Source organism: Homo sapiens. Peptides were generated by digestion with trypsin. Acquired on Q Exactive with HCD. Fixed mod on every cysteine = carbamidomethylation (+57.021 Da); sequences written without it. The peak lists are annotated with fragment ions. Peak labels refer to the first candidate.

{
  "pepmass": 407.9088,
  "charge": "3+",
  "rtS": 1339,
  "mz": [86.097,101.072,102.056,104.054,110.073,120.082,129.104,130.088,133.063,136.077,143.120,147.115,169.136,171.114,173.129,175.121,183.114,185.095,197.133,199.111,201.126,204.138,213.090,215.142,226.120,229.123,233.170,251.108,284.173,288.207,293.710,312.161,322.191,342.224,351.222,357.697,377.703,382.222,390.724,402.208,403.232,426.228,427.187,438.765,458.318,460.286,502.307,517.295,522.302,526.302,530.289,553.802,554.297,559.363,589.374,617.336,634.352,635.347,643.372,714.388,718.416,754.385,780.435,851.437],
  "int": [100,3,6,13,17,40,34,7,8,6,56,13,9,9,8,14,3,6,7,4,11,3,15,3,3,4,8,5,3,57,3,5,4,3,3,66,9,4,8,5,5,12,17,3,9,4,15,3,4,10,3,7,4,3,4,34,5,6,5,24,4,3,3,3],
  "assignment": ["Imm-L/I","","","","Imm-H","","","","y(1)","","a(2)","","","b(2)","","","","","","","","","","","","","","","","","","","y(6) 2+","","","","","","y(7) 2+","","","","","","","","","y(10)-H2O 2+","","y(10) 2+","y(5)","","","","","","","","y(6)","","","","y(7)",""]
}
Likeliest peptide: GIGTLHLKPTAN
Estimated probability: 0.25
Lower-ranked matches: other (0.75)
Observed mass: 1220.705 Da